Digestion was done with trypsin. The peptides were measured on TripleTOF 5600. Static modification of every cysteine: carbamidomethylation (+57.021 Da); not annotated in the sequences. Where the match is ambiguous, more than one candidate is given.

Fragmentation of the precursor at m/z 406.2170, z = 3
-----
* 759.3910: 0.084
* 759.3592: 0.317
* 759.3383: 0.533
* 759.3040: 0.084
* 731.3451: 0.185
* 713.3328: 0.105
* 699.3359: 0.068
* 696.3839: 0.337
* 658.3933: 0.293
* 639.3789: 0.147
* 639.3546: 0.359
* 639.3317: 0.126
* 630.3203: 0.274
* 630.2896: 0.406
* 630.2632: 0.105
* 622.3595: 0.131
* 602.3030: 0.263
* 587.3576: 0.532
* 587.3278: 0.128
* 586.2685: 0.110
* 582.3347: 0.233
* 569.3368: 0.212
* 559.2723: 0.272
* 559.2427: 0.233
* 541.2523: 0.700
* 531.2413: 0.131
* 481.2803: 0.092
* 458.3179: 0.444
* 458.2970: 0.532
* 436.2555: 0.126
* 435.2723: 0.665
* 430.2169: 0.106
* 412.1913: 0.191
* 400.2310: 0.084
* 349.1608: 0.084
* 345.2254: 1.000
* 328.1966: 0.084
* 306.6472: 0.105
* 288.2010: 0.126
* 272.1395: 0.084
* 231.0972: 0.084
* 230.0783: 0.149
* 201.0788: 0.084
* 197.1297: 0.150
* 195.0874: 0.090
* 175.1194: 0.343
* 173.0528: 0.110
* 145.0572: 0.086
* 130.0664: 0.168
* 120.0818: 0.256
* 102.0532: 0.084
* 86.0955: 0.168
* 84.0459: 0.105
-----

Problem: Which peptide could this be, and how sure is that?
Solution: RDWTAELGIR
Estimated confidence: confident, 99%

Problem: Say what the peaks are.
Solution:
y1	175.1194
y2	288.2010
y3	345.2254
y5	587.3576
y6	658.3933
b2	272.1395
b4	559.2723
b5	630.2896
b6	759.3383
y3-NH3	328.1966
y5-H2O	569.3368
b4-H2O	541.2523
b5-H2O 2+	306.6472
a3	430.2169
a5	602.3030
a6	731.3451
imm(E-H2O)	84.0459
imm(L/I)	86.0955

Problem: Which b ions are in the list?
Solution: b2, b4, b5 and b6.

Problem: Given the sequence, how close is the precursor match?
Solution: Theory gives m/z 406.2193; the error is then -5.6 ppm.

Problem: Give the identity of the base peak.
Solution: The signal at m/z 345.2254 corresponds to y3, namely the last 3 residues (GIR), charge 1+.

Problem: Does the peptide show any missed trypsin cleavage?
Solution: Yes; the enzyme missed 1, after R1.